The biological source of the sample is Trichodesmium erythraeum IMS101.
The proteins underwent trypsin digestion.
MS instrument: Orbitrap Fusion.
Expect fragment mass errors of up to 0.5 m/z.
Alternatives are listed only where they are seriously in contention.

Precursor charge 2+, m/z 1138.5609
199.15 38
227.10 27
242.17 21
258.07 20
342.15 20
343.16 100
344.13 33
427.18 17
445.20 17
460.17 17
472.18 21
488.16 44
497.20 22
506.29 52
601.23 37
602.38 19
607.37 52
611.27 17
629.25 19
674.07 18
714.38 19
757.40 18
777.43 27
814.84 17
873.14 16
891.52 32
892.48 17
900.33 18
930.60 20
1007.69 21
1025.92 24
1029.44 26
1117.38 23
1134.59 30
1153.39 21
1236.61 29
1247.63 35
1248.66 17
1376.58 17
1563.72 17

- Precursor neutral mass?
  2275.107 Da. Working: subtract the proton mass 1.00728 from the m/z, then multiply by 2.

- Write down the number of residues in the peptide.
  Number of residues: 19.

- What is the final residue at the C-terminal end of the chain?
  Lysine (K).

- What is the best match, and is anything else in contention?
  IIDDQEWEIQDNGLTYPVK (firm)

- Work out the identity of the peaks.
  199.15  a(2)
227.10  b(2)
342.15  b(3)
343.16  y(3)
488.16  y(4)-H2O
506.29  y(4)
607.37  y(5)
714.38  b(6)
777.43  y(7)
891.52  y(8)
892.48  y(8) isotope
900.33  b(7)
1025.92  y(17) 2+
1029.44  b(8)
1134.59  y(10)
1247.63  y(11)
1248.66  y(11) isotope
1376.58  y(12)

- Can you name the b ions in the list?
  b2, b3, b6, b7 and b8.